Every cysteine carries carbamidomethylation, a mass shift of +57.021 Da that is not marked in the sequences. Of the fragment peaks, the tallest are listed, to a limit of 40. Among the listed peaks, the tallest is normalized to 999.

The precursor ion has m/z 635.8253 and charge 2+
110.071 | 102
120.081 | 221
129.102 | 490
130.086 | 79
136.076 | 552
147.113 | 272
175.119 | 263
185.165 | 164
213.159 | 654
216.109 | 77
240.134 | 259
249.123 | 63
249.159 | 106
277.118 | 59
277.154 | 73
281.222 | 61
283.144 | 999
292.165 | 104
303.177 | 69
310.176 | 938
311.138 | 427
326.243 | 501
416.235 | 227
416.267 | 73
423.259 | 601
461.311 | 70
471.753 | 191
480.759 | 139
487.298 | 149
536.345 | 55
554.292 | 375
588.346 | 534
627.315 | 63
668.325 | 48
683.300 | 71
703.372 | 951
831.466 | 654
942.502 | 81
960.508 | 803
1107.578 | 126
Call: YFEKDTALQR
How sure: very high
Could also be: nothing close
Modifications: none | Chemical formula: C57H87N15O18 | Calculated monoisotopic mass: 1269.6354 Da | Precursor mass error: +0.5 ppm | Residues whose order the peaks leave open: A7-L8
Marked peaks:
110.071 | 102 (unknown)
120.081 | 221 (imm(F))
129.102 | 490 (unknown)
130.086 | 79 (unknown)
136.076 | 552 (imm(Y))
147.113 | 272 (unknown)
175.119 | 263 (y1)
185.165 | 164 (unknown)
213.159 | 654 (unknown)
216.109 | 77 (unknown)
240.134 | 259 (unknown)
249.123 | 63 (int. FE-28)
249.159 | 106 (unknown)
277.118 | 59 (int. FE)
277.154 | 73 (unknown)
281.222 | 61 (unknown)
283.144 | 999 (a2)
292.165 | 104 (unknown)
303.177 | 69 (y2)
310.176 | 938 (unknown)
311.138 | 427 (b2)
326.243 | 501 (unknown)
416.235 | 227 (y7^2)
416.267 | 73 (unknown)
423.259 | 601 (unknown)
461.311 | 70 (unknown)
471.753 | 191 (y8-18^2)
480.759 | 139 (y8^2)
487.298 | 149 (y4)
536.345 | 55 (unknown)
554.292 | 375 (y9^2)
588.346 | 534 (y5)
627.315 | 63 (precursor-17^2)
668.325 | 48 (unknown)
683.300 | 71 (b5)
703.372 | 951 (y6)
831.466 | 654 (y7)
942.502 | 81 (y8-18)
960.508 | 803 (y8)
1107.578 | 126 (y9)

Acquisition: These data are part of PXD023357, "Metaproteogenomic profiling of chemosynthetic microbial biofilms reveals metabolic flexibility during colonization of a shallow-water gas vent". Experimental condition: organism: microbial mat metagenome (Epsilon- and Gammaproteobacteria); material: filamentous microbial biofilm; setting: shallow-water marine gas vent, about 3 m depth; extract: total protein, Laemmli buffer and urea, in-gel trypsin digest; method: label-free nanoLC-MS/MS, C18, Q Exactive HF, data-dependent acquisition. Protein cleavage by trypsin.